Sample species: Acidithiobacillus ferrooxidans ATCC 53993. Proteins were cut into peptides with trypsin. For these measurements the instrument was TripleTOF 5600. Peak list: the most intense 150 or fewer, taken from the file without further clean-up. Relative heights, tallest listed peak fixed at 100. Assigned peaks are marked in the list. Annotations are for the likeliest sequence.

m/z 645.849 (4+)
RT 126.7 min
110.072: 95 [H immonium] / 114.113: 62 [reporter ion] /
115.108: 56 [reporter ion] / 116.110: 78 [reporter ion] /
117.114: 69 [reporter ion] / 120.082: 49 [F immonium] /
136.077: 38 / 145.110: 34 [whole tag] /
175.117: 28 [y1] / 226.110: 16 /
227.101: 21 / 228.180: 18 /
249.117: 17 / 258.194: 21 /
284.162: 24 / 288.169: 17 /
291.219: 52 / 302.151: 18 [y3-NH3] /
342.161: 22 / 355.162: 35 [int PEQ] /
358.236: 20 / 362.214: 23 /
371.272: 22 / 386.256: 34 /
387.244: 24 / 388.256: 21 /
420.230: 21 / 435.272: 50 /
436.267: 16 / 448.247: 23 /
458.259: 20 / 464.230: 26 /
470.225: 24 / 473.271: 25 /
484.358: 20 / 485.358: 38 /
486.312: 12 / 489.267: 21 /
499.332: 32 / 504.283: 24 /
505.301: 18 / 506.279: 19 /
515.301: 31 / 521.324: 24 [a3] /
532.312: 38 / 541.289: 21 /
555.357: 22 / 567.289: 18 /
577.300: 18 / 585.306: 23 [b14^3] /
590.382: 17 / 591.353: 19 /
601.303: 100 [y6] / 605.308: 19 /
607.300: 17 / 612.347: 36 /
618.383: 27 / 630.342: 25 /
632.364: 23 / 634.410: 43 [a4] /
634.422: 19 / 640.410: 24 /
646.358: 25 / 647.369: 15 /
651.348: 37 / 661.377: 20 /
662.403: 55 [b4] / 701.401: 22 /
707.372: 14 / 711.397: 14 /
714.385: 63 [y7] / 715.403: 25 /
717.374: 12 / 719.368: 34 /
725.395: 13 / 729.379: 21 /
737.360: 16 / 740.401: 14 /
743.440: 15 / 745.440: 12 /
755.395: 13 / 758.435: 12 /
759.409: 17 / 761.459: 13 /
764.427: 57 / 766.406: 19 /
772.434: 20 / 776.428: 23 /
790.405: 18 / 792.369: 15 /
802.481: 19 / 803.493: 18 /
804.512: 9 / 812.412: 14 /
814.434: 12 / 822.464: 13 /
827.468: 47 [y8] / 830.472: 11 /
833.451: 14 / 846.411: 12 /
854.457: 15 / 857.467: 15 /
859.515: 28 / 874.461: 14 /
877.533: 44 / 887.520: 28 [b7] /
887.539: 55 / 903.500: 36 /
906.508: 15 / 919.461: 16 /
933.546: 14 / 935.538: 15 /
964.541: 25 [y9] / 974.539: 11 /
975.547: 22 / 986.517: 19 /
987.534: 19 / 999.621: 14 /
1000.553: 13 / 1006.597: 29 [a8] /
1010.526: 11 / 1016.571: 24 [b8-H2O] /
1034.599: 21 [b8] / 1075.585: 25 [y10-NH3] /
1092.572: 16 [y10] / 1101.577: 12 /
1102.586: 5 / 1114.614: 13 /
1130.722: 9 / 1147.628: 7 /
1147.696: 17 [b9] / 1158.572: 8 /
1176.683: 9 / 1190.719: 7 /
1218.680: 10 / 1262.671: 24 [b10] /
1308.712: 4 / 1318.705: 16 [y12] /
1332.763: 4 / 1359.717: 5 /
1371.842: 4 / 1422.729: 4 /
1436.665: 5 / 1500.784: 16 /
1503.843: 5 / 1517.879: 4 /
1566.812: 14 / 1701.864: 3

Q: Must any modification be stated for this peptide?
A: Yes: an iTRAQ 4-plex tag on the N-terminus.

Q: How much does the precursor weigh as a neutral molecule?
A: Computed: 2579.367 Da. Method: (m/z − 1.00728) × 4.

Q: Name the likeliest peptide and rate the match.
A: (+144.10)-RFTLPAGFLDPEQHIIPANGSR
Estimated confidence: high

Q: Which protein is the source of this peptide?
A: Succinyldiaminopimelate transaminase (dapC, A0A2W1KK54), residues 80 to 101.